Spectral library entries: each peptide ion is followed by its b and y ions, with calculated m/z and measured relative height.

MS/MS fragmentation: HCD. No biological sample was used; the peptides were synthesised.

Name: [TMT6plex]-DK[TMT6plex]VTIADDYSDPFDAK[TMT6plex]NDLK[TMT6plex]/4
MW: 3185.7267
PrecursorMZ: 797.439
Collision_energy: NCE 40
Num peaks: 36
345.197 25 b1
351.731 18 b2^2
376.276 47 y1
401.265 21 b3^2
451.789 66 b4^2
489.360 66 y2
508.331 28 b5^2
538.347 7 y5^2
543.850 18 b6^2
573.866 60 y6^2
601.363 47 b7^2
604.387 14 y3
631.379 14 y7^2
658.877 100 b8^2
702.455 13 b2
704.914 7 y8^2
718.430 26 y4
740.408 11 b9^2
753.440 80 y9^2
783.924 7 b10^2
801.523 9 b3
810.953 3 y10^2
841.438 28 b11^2
854.470 4 y11^2
902.571 10 b4
936.001 6 y12^2
993.515 3 y13^2
1015.655 5 b5
1075.688 3 y5
1086.692 3 b6
1146.725 4 y6
1201.719 6 b7
1261.752 3 y7
1316.746 10 b8
1505.873 4 y9
1681.869 5 b11

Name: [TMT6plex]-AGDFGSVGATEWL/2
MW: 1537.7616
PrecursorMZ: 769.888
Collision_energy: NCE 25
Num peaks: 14
132.102 3 y1
318.181 53 y2
447.224 4 y3
473.256 5 b3
548.271 2 y4
620.324 5 b4
676.330 3 y6
677.346 5 b5
764.378 19 b6
863.446 34 b7
920.468 13 b8
991.505 25 b9
1092.552 17 b10
1221.595 100 b11

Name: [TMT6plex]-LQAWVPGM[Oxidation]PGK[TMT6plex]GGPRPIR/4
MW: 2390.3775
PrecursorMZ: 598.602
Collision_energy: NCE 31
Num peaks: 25
175.119 10 y1
343.254 6 b1
385.256 3 y3
421.933 10 y10^3
471.313 10 b2
522.303 95 y13^3
541.357 3 y4
542.350 62 b3
555.326 8 y14^3
617.352 3 y15^3
632.396 29 y10^2
641.031 3 y16^3
669.717 1 b15^3
683.717 4 y17^3
705.914 4 y11^2
728.429 85 b4
734.424 11 y12^2
739.763 6 b17^3
752.453 10 y7
782.951 100 y13^2
820.473 3 b11^2
827.498 61 b5
832.485 5 y14^2
925.525 1 y15^2
981.572 3 b7

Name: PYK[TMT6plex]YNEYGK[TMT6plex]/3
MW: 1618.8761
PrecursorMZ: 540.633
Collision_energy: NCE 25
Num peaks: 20
261.123 10 b2
298.684 5 y3^2
309.694 25 b3^2
376.276 14 y1
391.226 23 b4^2
420.227 3 y5^2
433.297 87 y2
448.247 27 b5^2
501.758 4 y6^2
512.769 69 b6^2
594.300 21 b7^2
596.361 100 y3
618.381 20 b3
680.387 32 y7^2
725.403 37 y4
761.919 13 y8^2
781.445 8 b4
839.446 19 y5
895.488 3 b5
1002.509 5 y6

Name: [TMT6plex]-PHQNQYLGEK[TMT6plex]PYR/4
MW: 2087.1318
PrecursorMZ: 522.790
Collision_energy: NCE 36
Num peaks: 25
175.119 47 y1
218.121 2 y3^2
232.645 21 b2^2
296.674 48 b3^2
327.223 3 b1
338.182 2 y2
353.695 45 b4^2
396.750 27 y4^2
417.725 42 b5^2
435.235 18 y3
464.282 99 b2
489.782 91 y6^2
499.256 10 b6^2
546.324 100 y7^2
584.309 3 b8^2
592.340 19 b3
627.856 65 y8^2
638.681 3 b12^3
691.885 20 y9^2
706.383 24 b4
748.907 27 y10^2
792.493 4 y4
834.442 7 b5
978.557 10 y6
1091.641 5 y7